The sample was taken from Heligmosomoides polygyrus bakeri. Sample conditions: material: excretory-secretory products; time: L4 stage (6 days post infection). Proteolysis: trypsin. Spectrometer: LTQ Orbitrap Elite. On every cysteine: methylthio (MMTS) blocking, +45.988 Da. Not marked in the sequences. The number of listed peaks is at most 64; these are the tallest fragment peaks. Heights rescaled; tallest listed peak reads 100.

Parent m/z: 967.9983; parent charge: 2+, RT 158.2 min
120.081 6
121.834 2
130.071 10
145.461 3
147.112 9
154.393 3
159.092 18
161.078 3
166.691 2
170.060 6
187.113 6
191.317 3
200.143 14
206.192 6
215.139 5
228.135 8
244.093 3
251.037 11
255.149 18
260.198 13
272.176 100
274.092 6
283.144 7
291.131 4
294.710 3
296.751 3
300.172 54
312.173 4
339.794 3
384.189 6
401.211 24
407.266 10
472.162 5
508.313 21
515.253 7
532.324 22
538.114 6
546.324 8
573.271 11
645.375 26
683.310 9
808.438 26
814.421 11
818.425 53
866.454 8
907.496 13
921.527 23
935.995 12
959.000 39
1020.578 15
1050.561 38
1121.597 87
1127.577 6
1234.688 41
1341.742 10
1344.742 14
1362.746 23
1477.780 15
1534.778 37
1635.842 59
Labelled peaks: y1+ at 147.112; y2+ at 260.198; y3+ at 407.266; y4+ at 508.313; y5+ at 645.375; y6+ at 808.438; y7+ at 921.527; y8+ at 1050.561; y9+ at 1121.597; y10+ at 1234.688; y11+ at 1362.746; y12+ at 1477.780; y13+ at 1534.778; y14+ at 1635.842; y14++ at 818.425; b2+ at 300.172; b5+ at 573.271; b7+ at 814.421; b10+ at 1127.577; y11-H2O+ at 1344.742; y15-NH3++ at 866.454; b6-H2O+ at 683.310; a2+ at 272.176; precursor-H2O++ at 959.000; LT internal at 215.139; DQ internal at 244.093; F immonium at 120.081; W immonium at 159.092
Leading candidate: WLTGDQLAELYHTFIK
Posterior probability: 90%
PTMs: none
Elemental formula: C92H135N21O25
Monoisotopic mass: 1933.9938 Da
Cleavages seen: 14 of 15
Measured neutral mass: 1933.982 Da